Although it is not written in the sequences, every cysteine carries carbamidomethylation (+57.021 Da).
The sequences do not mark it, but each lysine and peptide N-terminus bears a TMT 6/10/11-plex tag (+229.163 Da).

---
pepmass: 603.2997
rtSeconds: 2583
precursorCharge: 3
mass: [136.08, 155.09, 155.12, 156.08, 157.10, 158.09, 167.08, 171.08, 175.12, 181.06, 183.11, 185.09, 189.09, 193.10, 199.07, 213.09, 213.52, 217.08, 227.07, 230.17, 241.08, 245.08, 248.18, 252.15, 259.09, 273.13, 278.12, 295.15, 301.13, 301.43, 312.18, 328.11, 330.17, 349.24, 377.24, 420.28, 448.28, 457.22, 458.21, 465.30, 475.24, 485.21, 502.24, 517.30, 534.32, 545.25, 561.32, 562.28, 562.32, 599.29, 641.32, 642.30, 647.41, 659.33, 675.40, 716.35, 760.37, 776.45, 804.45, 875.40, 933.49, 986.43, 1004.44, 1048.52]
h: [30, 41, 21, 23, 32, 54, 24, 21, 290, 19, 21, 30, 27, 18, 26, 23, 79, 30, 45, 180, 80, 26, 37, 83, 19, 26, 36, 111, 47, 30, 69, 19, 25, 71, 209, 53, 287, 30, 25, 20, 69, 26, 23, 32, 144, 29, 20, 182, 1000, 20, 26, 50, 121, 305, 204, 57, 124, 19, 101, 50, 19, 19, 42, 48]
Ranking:
#1 FANIEEDTPSYHR 99%
Formula: C77[13C]4H119N20[15N]O26
Theoretical neutral mass: 1806.8740 Da
Mass error: +1.8 ppm
Explained intensity: 87%
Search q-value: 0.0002
Measured neutral mass: 1806.877 Da
Order not shown by the fragments: none
What each peak is: 175.12 y1 +R | 312.18 y2 +H | 475.24 y3 +Y | 562.28 y4 +S | 659.33 y5 +P | 330.17 y5 2+ | 760.37 y6 +T | 875.40 y7 +D | 1004.44 y8 +E | 377.24 b1 +F | 448.28 b2 +A | 562.32 b3 +N | 675.40 b4 +I | 804.45 b5 +E | 933.49 b6 +E | 1048.52 b7 +D | 158.09 y1-NH3 | 295.15 y2-NH3 | 458.21 y3-NH3 | 545.25 y4-NH3 | 641.32 y5-H2O | 642.30 y5-NH3 | 986.43 y8-H2O | 349.24 a1 | 420.28 a2 | 534.32 a3 | 647.41 a4 | 776.45 a5 | 157.10 internal-PS-CO | 167.08 internal-PS-H2O | 185.09 internal-PS | 189.09 internal-DT-CO | 199.07 internal-DT-H2O | 217.08 internal-DT | 227.07 internal-ED-H2O | 241.08 internal-EE-H2O | 245.08 internal-ED | 259.09 internal-EE | 273.13 internal-YH-CO | 301.13 internal-YH | 485.21 internal-PSYH | 136.08 imm. Y | 230.17 cleaved tag

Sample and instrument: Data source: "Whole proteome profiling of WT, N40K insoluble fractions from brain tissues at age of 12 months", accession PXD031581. Source species: Mus musculus. Recorded for this sample: run type: fraction series; material: hippocampus; time: 12 months of age; extract: RIPA-insoluble fraction (8 M urea, 2% SDS); tmt mix: wild type and N40K transgenic; fraction: 35. Protein digestion was performed with trypsin. Acquisition: HCD on Q Exactive HF.